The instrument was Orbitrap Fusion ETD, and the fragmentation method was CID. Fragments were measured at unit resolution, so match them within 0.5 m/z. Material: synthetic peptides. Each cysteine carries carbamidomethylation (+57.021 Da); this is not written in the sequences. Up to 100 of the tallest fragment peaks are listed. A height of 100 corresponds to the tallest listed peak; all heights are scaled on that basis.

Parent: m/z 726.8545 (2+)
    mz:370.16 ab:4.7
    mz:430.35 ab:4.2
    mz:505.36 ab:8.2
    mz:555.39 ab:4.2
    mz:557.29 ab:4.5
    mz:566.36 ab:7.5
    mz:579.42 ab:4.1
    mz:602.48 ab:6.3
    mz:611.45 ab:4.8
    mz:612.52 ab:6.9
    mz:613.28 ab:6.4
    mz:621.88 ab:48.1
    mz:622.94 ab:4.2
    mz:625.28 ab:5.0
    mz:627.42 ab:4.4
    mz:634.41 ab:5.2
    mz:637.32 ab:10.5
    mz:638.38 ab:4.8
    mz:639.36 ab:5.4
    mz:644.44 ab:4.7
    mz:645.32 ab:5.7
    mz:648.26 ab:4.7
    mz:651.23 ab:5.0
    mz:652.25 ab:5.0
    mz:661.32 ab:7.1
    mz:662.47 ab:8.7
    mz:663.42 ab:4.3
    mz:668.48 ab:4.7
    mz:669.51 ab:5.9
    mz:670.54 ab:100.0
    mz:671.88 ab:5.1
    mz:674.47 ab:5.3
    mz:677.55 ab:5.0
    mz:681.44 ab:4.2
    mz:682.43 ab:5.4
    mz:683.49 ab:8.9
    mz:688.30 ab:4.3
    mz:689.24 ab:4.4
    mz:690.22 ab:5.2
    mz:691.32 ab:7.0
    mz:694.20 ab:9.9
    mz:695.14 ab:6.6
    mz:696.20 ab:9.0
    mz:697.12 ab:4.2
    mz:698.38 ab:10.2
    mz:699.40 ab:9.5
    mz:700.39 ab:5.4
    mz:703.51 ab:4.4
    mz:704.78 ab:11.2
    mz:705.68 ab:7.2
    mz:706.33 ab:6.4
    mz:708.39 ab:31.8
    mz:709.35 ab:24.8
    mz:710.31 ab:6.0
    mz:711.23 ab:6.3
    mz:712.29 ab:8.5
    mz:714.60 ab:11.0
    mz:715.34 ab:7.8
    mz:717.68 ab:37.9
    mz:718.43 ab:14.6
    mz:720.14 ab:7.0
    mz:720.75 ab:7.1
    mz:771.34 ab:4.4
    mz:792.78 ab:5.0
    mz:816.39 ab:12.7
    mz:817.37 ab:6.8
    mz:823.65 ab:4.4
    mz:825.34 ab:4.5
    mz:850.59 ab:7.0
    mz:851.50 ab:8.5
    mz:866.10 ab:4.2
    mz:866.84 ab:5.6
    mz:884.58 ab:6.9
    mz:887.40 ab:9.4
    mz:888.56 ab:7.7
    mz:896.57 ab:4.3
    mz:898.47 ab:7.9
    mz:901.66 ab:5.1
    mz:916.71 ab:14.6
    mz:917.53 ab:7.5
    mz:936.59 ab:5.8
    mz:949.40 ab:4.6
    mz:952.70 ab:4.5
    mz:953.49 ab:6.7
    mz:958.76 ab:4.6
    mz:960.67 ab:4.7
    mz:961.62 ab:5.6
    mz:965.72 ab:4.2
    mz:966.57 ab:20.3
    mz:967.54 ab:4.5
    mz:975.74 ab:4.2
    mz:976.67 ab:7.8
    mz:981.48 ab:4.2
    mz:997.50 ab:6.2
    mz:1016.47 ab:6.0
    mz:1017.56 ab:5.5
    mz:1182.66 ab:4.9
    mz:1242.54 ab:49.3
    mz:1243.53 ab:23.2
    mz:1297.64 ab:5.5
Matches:
* LPPEEASPYVVDH [almost certain, 99%]
PTMs: none
Chemical formula: C66H97N15O22
Monoisotopic mass: 1451.6933 Da
Share of listed intensity explained: 40%
Backbone bonds with an ion: 8 of 12
Cleavage: one end was not made by the enzyme
Annotation:
mz,ion
370.16,y3
566.36,b5
621.88,y11^2
637.32,b6
638.38,b6 isotope
670.54,y12^2
706.33,b7-H2O
717.68,p-H2O^2
816.39,y7
817.37,y7 isotope
887.40,y8
966.57,b9-H2O
967.54,b9-H2O isotope
1016.47,y9
1182.66,b11
1242.54,y11
1243.53,y11 isotope
1297.64,b12